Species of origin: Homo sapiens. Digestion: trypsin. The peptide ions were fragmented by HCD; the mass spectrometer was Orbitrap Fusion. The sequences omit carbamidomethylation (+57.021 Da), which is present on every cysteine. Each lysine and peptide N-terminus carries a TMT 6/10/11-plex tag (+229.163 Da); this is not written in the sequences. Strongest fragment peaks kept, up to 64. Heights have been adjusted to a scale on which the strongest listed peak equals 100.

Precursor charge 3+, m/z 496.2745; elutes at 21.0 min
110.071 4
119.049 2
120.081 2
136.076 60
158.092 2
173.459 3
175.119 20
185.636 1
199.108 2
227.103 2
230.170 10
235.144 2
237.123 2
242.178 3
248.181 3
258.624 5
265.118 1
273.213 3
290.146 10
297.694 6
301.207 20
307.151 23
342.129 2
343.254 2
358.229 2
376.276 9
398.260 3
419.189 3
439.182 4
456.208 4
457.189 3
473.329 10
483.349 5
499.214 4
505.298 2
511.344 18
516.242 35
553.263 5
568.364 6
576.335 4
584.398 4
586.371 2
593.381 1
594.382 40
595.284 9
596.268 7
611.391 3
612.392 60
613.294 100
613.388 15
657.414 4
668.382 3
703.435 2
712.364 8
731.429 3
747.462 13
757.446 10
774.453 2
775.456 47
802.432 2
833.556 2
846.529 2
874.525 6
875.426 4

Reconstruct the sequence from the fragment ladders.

The precursor at m/z 496.2745, charge 3+, has a neutral mass of 1485.802 Da.

In the y series, reading runs from the C-terminus and begins at water plus a proton (19.018):
y1 175.119: +156.101 = R
y2 290.146: +115.027 = D
y3 419.189: +129.043 = E
y4 516.242: +97.053 = P
y5 613.294: +97.052 = P
y6 712.364: +99.070 = V
y7 875.426: +163.062 = Y
MH+ minus the last y ion: 611.38 = residues left unassigned

b ladder as read from the N-terminus, with a proton (1.007) as the base:
b1 301.207: +300.200 = A with the terminal +229.16
b2 398.260: +97.053 = P
b3 511.344: +113.084 = L/I
b4 612.392: +101.048 = T
b5 775.456: +163.064 = Y
b6 874.525: +99.069 = V

Peptide match APITYVPPEDR; calc. mass 1485.803 Da. Note that the steps do not separate L from I.

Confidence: 99%
Marked peaks: 175.119 y1 | 290.146 y2 | 419.189 y3 | 516.242 y4 | 258.624 y4++ | 613.294 y5 | 307.151 y5++ | 712.364 y6 | 875.426 y7 | 301.207 b1 | 398.260 b2 | 511.344 b3 | 612.392 b4 | 775.456 b5 | 874.525 b6 | 158.092 y1-NH3 | 499.214 y4-NH3 | 595.284 y5-H2O | 596.268 y5-NH3 | 594.382 b4-H2O | 757.446 b5-H2O | 273.213 a1 | 483.349 a3 | 584.398 a4 | 747.462 a5 | 846.529 a6 | 199.108 int. PE-CO | 227.103 int. PE | 237.123 int. TY-CO | 265.118 int. TY | 342.129 int. PED | 439.182 int. PPED | 136.076 imm(Y) | 230.170 whole tag